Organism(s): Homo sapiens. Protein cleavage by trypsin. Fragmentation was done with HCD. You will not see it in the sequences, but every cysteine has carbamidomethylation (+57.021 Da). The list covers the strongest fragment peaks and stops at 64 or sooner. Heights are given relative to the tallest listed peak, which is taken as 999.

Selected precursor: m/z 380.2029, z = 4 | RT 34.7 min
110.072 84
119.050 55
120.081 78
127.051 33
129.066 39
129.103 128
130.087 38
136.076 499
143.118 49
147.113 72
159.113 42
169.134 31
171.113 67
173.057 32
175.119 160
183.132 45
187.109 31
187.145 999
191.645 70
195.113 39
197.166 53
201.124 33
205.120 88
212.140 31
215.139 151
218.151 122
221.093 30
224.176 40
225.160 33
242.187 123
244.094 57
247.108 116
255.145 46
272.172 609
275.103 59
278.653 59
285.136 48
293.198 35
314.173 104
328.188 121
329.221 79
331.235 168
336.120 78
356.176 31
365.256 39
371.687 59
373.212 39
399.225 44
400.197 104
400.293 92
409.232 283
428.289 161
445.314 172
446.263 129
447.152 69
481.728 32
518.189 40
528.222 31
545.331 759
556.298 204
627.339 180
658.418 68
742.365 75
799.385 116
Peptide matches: {"KISVQYGDAFHPR": "99%"}
PTMs: none | Formula: C69H104N20O19 | Calculated monoisotopic mass: 1516.7787 Da | Precursor mass error: +2.5 ppm | Cleavages seen: 11 of 12 | Species: Homo sapiens | Order taken from the database: K1-I2
Peak annotations:
175.119	y1 +R
272.172	y2 +P
409.232	y3 +H
205.120	y3^2
556.298	y4 +F
278.653	y4^2
627.339	y5 +A
314.173	y5^2
742.365	y6 +D
371.687	y6^2
799.385	y7 +G
400.197	y7^2
481.728	y8^2 +Y
242.187	b2 +KI
329.221	b3 +S
428.289	b4 +V
255.145	y2-NH3
224.176	b2-H2O
225.160	b2-NH3
400.293	a4
159.113	int(SV-CO)
173.057	int(GD)
187.109	int(SV)
201.124	int(IS)
221.093	int(YG)
244.094	int(GDA)
285.136	int(FH)
336.120	int(YGD)
110.072	H immonium
120.081	F immonium
136.076	Y immonium